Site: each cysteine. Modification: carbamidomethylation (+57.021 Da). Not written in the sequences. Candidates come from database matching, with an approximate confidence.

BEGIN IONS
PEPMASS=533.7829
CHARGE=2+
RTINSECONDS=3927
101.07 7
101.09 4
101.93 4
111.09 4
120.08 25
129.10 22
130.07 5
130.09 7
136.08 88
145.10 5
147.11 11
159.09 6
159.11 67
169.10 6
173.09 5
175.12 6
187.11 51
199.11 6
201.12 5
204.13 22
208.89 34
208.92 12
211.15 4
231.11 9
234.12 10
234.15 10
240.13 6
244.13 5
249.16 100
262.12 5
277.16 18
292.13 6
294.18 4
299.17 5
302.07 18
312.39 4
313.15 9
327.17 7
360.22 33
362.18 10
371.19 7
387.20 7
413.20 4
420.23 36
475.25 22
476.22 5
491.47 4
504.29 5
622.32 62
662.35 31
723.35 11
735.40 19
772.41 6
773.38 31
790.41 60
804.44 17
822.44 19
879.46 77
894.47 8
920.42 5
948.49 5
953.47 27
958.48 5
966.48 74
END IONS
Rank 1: LYQEIWSK
Probability correct: 0.99
Could also be: -
Modified residues: none; Calculated mass: 1065.5495 Da; Precursor error: +1.6 ppm; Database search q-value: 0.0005; Species: Liquorilactobacillus hordei; Neutral mass: 1065.551 Da; Order not fixed by the main ion series: E4-I5
Identified fragments:
ion	m/z
imm(Q)	101.07
y1-H2O	129.10
y1-NH3	130.09
imm(Y)	136.08
y1	147.11
imm(W)	159.09
y2	234.15
a2	249.16
b2	277.16
int. QEI	371.19
b3-H2O	387.20
y3	420.23
y5	662.35
y6-H2O	772.41
y6-NH3	773.38
y6	790.41
y7	953.47

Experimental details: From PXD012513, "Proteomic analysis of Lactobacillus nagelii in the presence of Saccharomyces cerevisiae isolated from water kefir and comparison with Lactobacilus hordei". Experimental condition: organism: Liquorilactobacillus hordei; strain: TMW 1.1822; material: whole culture cells; treatment: none (single culture); time: 10 hour; medium: water kefir medium. Enzymatic digestion was performed using trypsin. The instrument in this experiment was Q Exactive HF; ions were fragmented by HCD.